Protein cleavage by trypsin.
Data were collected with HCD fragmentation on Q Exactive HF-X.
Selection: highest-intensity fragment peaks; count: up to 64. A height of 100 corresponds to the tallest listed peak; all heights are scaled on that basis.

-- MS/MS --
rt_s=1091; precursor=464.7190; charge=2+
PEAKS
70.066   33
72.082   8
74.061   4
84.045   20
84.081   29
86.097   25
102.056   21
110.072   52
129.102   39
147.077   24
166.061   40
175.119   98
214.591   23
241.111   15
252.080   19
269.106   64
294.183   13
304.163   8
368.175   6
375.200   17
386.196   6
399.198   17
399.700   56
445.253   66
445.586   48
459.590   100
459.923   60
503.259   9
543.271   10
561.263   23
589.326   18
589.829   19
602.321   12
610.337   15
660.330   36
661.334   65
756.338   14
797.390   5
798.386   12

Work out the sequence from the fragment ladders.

The uncharged mass of the precursor at m/z 464.7190 (2+) is 927.423 Da.

Starting from water plus a proton (19.018), the y series reads from the C-terminus:
y1 175.119: +156.101 = R
y2 304.163: +129.044 = E
y4 561.263: +257.100 = possibly A + W, or E + Q
y5 660.330: +99.067 = V
y6 797.390: +137.060 = H
Remainder from the last y ion to MH+: 131.04 = M

b series (read from the N-terminus; start 1.007, a proton):
b2 269.106: +268.099 = possibly H + M
b3 368.175: +99.069 = V

Result: MHV<gap 257.100>ER, incomplete where a mass is shown.

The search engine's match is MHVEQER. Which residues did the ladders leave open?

EQ accounts for the 257.100 gap (calc. 257.101).
Whole peptide: calculated 927.423 Da, measured 927.423.

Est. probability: 0.99
Fragment matches: 72.082 is immonium V, 84.045 is immonium E-H2O, 102.056 is immonium E, 110.072 is immonium H, 175.119 is y(1), 241.111 is a(2), 269.106 is b(2), 304.163 is y(2), 368.175 is b(3), 399.198 is y(6)++, 561.263 is y(4), 660.330 is y(5), 797.390 is y(6)